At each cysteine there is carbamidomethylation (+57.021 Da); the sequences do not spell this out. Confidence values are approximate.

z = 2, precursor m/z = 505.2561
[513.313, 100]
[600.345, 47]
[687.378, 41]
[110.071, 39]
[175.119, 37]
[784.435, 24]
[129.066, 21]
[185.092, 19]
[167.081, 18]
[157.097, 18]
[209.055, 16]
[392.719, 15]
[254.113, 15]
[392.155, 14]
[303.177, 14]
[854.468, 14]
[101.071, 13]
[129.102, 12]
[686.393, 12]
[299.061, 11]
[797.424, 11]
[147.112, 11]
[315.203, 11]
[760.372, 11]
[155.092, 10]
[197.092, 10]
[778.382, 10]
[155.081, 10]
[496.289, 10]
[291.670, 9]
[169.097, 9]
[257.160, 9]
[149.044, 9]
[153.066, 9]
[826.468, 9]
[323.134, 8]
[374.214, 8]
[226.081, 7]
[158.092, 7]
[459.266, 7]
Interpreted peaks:
513.313 → y4
600.345 → y5
687.378 → y6
175.119 → y1
784.435 → y7
185.092 → int(PS)
167.081 → int(PS-H2O)
157.097 → int(PS-CO)
209.055 → b2-NH3
392.719 → y7(2+)
392.155 → b4-H2O
303.177 → y2
101.071 → immonium Q
496.289 → y4-NH3
291.670 → y5-H2O(2+)
257.160 → y4(2+)
323.134 → b3
226.081 → b2
158.092 → y1-NH3
Match: (pyro)-QNPSSPLQR
Certainty: 99%
Also possible: none
Elemental formula: C42H68N14O15
Monoisotopic mass: 1008.4989 Da
Bond coverage: 6 of 8
Protein: Protein GOLM2 (GOLM2, Q6P4E1)
Precursor neutral mass: 1008.498 Da
Residues whose order the peaks leave open: Q1-N2, P6-L7

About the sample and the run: Sample organism: Homo sapiens. Experimental condition: run type: fraction series; strain: MHCC97H; material: cells; health: hepatocellular carcinoma; method: Q Exactive, data-dependent LC-MS/MS. The data were collected using HCD fragmentation.